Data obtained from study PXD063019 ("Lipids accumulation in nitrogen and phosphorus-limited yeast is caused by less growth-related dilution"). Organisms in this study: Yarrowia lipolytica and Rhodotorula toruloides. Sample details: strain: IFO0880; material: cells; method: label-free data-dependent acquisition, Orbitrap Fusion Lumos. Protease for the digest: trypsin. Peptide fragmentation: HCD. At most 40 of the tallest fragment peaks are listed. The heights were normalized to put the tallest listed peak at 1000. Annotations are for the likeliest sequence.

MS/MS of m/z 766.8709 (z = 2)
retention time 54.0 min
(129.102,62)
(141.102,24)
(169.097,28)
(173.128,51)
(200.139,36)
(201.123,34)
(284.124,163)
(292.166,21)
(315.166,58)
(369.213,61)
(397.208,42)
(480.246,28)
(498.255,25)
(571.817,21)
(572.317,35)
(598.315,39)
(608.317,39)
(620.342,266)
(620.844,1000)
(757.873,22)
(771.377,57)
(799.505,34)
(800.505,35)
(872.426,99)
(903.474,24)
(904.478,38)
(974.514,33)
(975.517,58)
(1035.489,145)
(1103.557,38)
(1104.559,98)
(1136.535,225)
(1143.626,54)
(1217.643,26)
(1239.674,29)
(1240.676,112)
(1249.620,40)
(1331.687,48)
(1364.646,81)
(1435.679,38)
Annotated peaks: {"y10": 1136.535, "b3": 284.124, "y9": 1035.489, "y8": 872.426, "y12": 1364.646, "a4": 369.213, "y7": 771.377, "b4": 397.208, "y11": 1249.620, "y6": 608.317, "y13": 1435.679, "b2": 169.097, "b5-H2O": 480.246, "b5": 498.255, "a2": 141.102, "prec-H2O++": 757.873}
Best hit: PADITYTYGTAGFR
Probability correct: 0.99
PTMs: none
Intensity explained: 33%
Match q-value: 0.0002
Measured neutral mass: 1531.727 Da
Order not shown by the fragments: G9-R14